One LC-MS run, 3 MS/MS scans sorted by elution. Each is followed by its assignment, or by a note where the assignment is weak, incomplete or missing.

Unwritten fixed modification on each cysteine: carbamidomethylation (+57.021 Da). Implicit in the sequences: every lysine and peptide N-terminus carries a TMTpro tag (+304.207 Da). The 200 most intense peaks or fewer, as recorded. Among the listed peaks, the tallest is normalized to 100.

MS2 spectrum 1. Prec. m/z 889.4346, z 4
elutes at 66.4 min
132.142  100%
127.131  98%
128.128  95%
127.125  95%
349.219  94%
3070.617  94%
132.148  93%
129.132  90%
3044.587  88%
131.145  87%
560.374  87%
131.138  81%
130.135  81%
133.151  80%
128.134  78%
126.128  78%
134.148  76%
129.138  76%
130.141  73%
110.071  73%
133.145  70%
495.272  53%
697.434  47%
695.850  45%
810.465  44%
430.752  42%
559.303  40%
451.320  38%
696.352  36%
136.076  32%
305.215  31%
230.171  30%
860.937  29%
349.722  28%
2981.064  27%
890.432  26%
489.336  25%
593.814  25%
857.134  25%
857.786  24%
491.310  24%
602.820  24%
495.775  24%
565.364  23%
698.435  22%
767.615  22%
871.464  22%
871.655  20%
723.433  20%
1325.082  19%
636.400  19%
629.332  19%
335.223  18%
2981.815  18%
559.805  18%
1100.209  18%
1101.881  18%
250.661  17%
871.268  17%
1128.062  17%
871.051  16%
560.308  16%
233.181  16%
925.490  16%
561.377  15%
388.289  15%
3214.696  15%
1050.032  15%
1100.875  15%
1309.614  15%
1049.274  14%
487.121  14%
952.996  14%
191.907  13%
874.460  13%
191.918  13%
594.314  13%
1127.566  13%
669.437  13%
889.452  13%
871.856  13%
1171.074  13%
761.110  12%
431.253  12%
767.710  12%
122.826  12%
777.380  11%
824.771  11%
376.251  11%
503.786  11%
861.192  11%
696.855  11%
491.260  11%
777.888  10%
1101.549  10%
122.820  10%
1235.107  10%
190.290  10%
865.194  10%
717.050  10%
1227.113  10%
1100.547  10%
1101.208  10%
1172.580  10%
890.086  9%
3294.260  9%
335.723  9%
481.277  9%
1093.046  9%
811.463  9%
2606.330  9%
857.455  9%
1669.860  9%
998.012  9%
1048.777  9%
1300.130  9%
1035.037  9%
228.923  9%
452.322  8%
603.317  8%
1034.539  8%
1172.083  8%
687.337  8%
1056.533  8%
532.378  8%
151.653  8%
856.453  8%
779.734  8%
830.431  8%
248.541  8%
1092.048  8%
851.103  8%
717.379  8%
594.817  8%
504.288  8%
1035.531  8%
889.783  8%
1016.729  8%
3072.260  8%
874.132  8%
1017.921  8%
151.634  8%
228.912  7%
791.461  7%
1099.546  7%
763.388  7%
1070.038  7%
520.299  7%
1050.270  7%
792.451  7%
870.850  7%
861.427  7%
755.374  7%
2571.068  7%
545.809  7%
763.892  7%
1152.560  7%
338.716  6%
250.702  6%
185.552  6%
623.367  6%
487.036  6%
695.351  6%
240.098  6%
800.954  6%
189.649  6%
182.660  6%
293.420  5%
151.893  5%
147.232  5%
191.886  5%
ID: AIAHYEQSADYY(ph)KGEESNSSANK [0.50]; else AIAHYEQSADYYKGEES(ph)NSSANK [0.35]; else AIAHYEQSADY(ph)YKGEESNSSANK [0.10]
The doubt is over which residue is modified.
Observed mass: 3553.709 Da
Fragment matches for the first candidate:
* 132.142 = tag reporter
* 127.131 = tag reporter
* 128.128 = tag reporter
* 127.125 = tag reporter
* 349.219 = b(4)²⁺
* 132.148 = tag reporter
* 129.132 = tag reporter
* 131.145 = tag reporter
* 560.374 = b(3)
* 131.138 = tag reporter
* 130.135 = tag reporter
* 133.151 = tag reporter
* 128.134 = tag reporter
* 126.128 = tag reporter
* 134.148 = tag reporter
* 129.138 = tag reporter
* 130.141 = tag reporter
* 110.071 = Imm-H
* 133.145 = tag reporter
* 495.272 = b(6)²⁺
* 697.434 = b(4)
* 695.850 = b(10)²⁺
* 810.465 = y(5)
* 430.752 = b(5)²⁺
* 559.303 = b(7)²⁺
* 451.320 = y(1)
* 696.352 = b(10)²⁺ 13C
* 136.076 = Imm-Y
* 305.215 = cleaved tag
* 349.722 = b(4)²⁺ 13C
* 489.336 = b(2)
* 593.814 = b(8)-H2O²⁺
* 602.820 = b(8)²⁺
* 495.775 = b(6)²⁺ 13C
* 565.364 = y(2)
* 698.435 = b(4) 13C
* 871.464 = y(11)-NH3²⁺
* 723.433 = y(4)
* 636.400 = y(3)
* 629.332 = b(9)-H2O²⁺
* 559.805 = b(7)²⁺ 13C
* 560.308 = b(7)²⁺ 13C2
* 561.377 = b(3) 13C
* 1309.614 = y(10)-NH3
* 594.314 = b(8)-H2O²⁺ 13C
* 669.437 = a(4)
* 431.253 = b(5)²⁺ 13C
* 777.380 = b(11)²⁺
* 376.251 = b(1)
* 696.855 = b(10)²⁺ 13C2
* 777.888 = b(11)²⁺ 13C
* 811.463 = y(5) 13C
* 452.322 = y(1) 13C
* 603.317 = b(8)²⁺ 13C
* 687.337 = b(10)-NH3²⁺
* 532.378 = a(3)
* 594.817 = b(8)-H2O²⁺ 13C2
* 792.451 = y(5)-H2O

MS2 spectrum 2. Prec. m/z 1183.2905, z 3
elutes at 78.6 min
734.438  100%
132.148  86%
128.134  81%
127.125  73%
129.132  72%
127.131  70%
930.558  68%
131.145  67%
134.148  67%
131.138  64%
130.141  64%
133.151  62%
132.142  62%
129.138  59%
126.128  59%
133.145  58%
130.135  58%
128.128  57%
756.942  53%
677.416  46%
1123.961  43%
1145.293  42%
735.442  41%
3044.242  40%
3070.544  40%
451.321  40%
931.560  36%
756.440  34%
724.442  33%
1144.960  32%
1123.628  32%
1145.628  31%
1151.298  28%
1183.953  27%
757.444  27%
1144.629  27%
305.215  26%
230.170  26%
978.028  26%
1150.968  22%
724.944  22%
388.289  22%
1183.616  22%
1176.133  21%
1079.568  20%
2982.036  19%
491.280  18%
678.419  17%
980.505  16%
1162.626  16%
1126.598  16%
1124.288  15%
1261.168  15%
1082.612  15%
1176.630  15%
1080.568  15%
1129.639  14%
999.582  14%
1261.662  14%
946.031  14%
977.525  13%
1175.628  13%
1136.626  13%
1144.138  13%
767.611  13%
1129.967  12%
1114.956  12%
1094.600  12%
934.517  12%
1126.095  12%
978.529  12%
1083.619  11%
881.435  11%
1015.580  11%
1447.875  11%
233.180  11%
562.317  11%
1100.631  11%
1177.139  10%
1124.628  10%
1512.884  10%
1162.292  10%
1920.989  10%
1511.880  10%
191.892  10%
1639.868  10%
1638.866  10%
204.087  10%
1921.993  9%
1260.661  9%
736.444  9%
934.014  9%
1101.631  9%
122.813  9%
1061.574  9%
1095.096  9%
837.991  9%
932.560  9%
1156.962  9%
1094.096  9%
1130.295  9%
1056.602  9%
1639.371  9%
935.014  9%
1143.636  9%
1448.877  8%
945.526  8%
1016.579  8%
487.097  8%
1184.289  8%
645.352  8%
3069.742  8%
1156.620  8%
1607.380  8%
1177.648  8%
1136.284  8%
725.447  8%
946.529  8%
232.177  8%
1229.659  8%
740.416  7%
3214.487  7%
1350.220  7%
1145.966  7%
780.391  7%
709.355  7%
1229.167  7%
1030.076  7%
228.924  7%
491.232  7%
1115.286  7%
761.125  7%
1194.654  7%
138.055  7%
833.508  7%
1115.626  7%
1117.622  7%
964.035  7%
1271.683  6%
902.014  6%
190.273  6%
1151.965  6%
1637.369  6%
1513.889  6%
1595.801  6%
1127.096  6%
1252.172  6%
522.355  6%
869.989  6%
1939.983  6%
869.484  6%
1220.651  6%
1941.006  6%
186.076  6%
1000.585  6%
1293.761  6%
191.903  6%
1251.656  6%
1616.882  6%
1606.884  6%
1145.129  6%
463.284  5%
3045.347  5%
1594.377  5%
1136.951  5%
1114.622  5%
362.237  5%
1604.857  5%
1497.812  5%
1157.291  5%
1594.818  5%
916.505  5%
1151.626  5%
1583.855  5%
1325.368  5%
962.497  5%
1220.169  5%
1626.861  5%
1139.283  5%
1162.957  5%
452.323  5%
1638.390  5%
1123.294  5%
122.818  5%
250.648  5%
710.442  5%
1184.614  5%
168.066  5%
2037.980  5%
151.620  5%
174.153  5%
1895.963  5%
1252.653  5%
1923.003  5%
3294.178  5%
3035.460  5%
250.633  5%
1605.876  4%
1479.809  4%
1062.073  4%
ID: GEAM(ox)ATVVKPEESPAEVTS(ph)PVGPEK [0.98]
Modified residues: oxidation on M4 and phosphorylation on S19 | Molecular formula: C133[13C]21H255N30[15N]6O53PS | Error: +4.1 ppm | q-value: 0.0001 | Taxon: Mus musculus | Observed mass: 3546.850 Da | Order not fixed by the main ion series: P10-E11, P14-A15, T18-S19, P23-E24
Fragment matches:
* 734.438 = y(4)
* 132.148 = tag reporter
* 128.134 = tag reporter
* 127.125 = tag reporter
* 129.132 = tag reporter
* 127.131 = tag reporter
* 930.558 = y(6)
* 131.145 = tag reporter
* 134.148 = tag reporter
* 131.138 = tag reporter
* 130.141 = tag reporter
* 133.151 = tag reporter
* 132.142 = tag reporter
* 129.138 = tag reporter
* 126.128 = tag reporter
* 133.145 = tag reporter
* 130.135 = tag reporter
* 128.128 = tag reporter
* 756.942 = b(9)²⁺ 13C
* 677.416 = y(3)
* 735.442 = y(4) 13C
* 451.321 = y(1)
* 931.560 = y(6) 13C
* 756.440 = b(9)²⁺
* 757.444 = b(9)²⁺ 13C2
* 305.215 = cleaved tag
* 978.028 = b(13)²⁺ 13C
* 1176.133 = b(17)²⁺ 13C
* 1079.568 = b(8)
* 491.280 = b(2)
* 678.419 = y(3) 13C
* 980.505 = b(7)
* 1126.598 = b(16)²⁺ 13C
* 1261.168 = b(19)-H3PO4²⁺ 13C
* 1176.630 = b(17)²⁺ 13C2
* 1080.568 = b(8) 13C
* 999.582 = y(7)-H3PO4
* 1261.662 = b(19)-H3PO4²⁺ 13C2
* 977.525 = b(13)²⁺
* 1175.628 = b(17)²⁺
* 934.517 = b(12)²⁺ 13C
* 1126.095 = b(16)²⁺
* 978.529 = b(13)²⁺ 13C2
* 881.435 = b(6)
* 1015.580 = b(8)-CH4SO
* 1447.875 = b(9)-CH4SO
* 562.317 = b(3)
* 1100.631 = y(8)-H3PO4
* 1177.139 = b(17)²⁺ 13C3
* 1512.884 = b(9) 13C
* 1511.880 = b(9)
* 1260.661 = b(19)-H3PO4²⁺
* 736.444 = y(4) 13C2
* 934.014 = b(12)²⁺
* 1101.631 = y(8)-H3PO4 13C
* 1061.574 = b(15)²⁺
* 932.560 = y(6) 13C2
* 935.014 = b(12)²⁺ 13C2
* 1448.877 = b(9)-CH4SO 13C
* 1016.579 = b(8)-CH4SO 13C
* 645.352 = b(4)-CH4SO
* 780.391 = b(5)
* 709.355 = b(4)
* 833.508 = y(5)
* 1513.889 = b(9) 13C2
* 1127.096 = b(16)²⁺ 13C2
* 869.989 = b(11)²⁺ 13C
* 869.484 = b(11)²⁺
* 1000.585 = y(7)-H3PO4 13C
* 463.284 = a(2)
* 362.237 = b(1)
* 1594.818 = y(12)
* 916.505 = b(7)-CH4SO
* 1583.855 = y(13)-H3PO4
* 962.497 = b(7)-H2O
* 452.323 = y(1) 13C
* 1062.073 = b(15)²⁺ 13C

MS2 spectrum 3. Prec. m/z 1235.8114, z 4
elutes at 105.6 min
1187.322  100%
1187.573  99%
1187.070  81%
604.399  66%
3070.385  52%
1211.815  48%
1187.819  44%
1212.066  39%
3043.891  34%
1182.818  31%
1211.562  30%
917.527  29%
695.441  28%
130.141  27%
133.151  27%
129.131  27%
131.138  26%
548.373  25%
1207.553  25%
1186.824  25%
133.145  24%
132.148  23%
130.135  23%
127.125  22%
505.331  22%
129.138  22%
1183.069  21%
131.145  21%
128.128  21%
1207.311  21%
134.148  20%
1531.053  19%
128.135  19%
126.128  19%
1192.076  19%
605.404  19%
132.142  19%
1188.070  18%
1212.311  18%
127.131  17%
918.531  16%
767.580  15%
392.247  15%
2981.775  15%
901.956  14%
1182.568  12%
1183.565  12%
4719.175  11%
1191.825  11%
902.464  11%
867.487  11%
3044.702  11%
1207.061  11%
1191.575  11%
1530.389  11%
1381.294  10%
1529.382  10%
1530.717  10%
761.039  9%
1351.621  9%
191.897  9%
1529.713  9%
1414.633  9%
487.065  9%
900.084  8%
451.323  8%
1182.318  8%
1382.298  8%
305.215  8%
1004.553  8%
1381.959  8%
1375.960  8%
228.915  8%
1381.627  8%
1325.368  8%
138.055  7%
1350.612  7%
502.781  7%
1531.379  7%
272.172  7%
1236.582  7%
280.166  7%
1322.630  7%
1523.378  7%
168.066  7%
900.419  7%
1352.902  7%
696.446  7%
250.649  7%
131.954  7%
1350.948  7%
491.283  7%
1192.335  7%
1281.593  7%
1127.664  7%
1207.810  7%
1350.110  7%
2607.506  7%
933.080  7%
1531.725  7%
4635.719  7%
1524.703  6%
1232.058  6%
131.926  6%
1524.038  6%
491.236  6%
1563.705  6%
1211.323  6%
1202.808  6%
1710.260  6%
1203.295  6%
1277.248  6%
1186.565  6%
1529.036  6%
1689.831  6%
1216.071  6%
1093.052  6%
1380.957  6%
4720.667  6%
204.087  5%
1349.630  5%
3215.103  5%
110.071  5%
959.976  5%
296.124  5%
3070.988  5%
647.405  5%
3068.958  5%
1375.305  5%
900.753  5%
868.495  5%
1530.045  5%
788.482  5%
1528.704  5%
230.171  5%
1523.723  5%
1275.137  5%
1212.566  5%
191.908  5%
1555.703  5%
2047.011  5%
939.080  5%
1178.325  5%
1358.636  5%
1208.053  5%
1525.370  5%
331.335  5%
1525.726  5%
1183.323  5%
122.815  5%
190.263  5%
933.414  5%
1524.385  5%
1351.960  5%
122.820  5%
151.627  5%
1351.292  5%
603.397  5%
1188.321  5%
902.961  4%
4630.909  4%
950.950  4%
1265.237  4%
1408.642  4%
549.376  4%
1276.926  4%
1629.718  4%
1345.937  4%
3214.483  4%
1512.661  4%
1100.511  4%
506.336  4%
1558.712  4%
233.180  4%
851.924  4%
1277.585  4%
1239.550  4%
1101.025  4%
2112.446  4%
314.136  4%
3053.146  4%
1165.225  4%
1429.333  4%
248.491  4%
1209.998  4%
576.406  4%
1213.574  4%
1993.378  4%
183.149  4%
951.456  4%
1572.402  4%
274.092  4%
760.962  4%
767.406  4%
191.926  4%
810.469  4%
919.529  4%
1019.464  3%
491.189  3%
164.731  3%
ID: SLVPSEPLSICSDELDHCSNVS(ph)NDSREGSGGS(ph)VHGDFPK [0.25]; else SLVPSEPLSICSDELDHCSNVS(ph)NDSREGS(ph)GGSVHGDFPK [0.25]; else SLVPSEPLSICSDELDHCSNVS(ph)NDS(ph)REGSGGSVHGDFPK [0.15]
The doubt is over which residue is modified.
Observed mass: 4939.216 Da
Fragment matches for the first candidate:
* 604.399 = b(3)
* 917.527 = b(6)
* 695.441 = y(3)
* 130.141 = tag reporter
* 133.151 = tag reporter
* 129.131 = tag reporter
* 131.138 = tag reporter
* 548.373 = y(2)
* 1207.553 = b(19)-H2O²⁺ 13C
* 133.145 = tag reporter
* 132.148 = tag reporter
* 130.135 = tag reporter
* 127.125 = tag reporter
* 505.331 = b(2)
* 129.138 = tag reporter
* 131.145 = tag reporter
* 128.128 = tag reporter
* 134.148 = tag reporter
* 128.135 = tag reporter
* 126.128 = tag reporter
* 605.404 = b(3) 13C
* 132.142 = tag reporter
* 127.131 = tag reporter
* 918.531 = b(6) 13C
* 392.247 = b(1)
* 901.956 = y(15)-H3PO4²⁺
* 902.464 = y(15)-H3PO4²⁺ 13C
* 867.487 = y(5)
* 1207.061 = b(19)-H2O²⁺
* 1530.717 = y(12) 13C2
* 1529.713 = y(12) 13C
* 451.323 = y(1)
* 305.215 = cleaved tag
* 1004.553 = y(6)
* 502.781 = y(6)²⁺
* 1322.630 = b(21)²⁺
* 696.446 = y(3) 13C
* 1127.664 = b(8)
* 1531.725 = y(12) 13C3
* 491.236 = y(11)³⁺
* 1211.323 = precursor-H3PO4⁴⁺
* 1216.071 = b(19)²⁺
* 110.071 = Imm-H
* 296.124 = internal PSE-H2O
* 868.495 = y(5) 13C
* 788.482 = b(5)
* 1528.704 = y(12)
* 2047.011 = b(16)
* 1208.053 = b(19)-H2O²⁺ 13C2
* 902.961 = y(15)-H3PO4²⁺ 13C2
* 950.950 = y(15)²⁺
* 549.376 = y(2) 13C
* 1512.661 = y(25)-H3PO4²⁺
* 506.336 = b(2) 13C
* 314.136 = internal PSE
* 576.406 = a(3)
* 951.456 = y(15)²⁺ 13C
* 810.469 = y(4)
* 919.529 = b(6) 13C2

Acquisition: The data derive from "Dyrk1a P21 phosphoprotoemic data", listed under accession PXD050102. Source organism: Mus musculus. Sample details: material: whole brain; time: postnatal day 21; extract: phosphopeptide immunoaffinity enrichment. Digestion protease: trypsin. Acquisition details: instrument Orbitrap Fusion, fragmentation HCD.